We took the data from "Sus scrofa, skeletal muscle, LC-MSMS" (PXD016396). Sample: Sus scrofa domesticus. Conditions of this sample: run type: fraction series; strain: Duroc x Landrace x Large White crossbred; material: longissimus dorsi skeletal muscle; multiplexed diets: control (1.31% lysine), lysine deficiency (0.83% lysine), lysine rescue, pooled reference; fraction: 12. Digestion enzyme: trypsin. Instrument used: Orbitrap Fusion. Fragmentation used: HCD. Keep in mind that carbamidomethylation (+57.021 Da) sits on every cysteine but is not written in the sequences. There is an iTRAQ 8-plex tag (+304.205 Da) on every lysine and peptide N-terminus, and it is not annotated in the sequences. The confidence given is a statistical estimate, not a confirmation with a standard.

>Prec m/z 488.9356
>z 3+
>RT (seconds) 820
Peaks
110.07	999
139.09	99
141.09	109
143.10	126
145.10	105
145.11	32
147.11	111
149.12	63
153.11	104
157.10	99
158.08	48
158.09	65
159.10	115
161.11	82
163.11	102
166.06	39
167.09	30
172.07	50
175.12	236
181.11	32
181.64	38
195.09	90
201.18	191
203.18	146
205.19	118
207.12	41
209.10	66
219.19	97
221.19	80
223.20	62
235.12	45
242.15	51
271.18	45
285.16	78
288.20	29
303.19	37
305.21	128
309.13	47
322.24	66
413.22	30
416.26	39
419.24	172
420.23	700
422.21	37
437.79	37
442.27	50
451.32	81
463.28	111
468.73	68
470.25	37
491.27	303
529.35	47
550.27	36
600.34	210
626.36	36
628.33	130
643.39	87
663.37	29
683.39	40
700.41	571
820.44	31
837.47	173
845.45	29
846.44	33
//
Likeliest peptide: DAHHGNLQIR [0.99]
Calculated monoisotopic mass: 1463.7900 Da
Order not fixed by the main ion series: none
Assigned peaks:
y1 175.12
y2 288.20
y3 416.26
y4 529.35
y5 643.39
y6 700.41
y7 837.47
y7^2 419.24
b1 420.23
b2 491.27
b3 628.33
b6^2 468.73
y1-NH3 158.09
y2-NH3 271.18
y5-NH3 626.36
y6-NH3 683.39
y7-NH3 820.44
a2 463.28
a3 600.34
internal HG-CO 167.09
internal GN 172.07
internal AH-CO 181.11
internal HG 195.09
internal AH 209.10
internal LQ 242.15
internal GNL 285.16
internal HGN 309.13
internal GNLQ 413.22
immonium H 110.07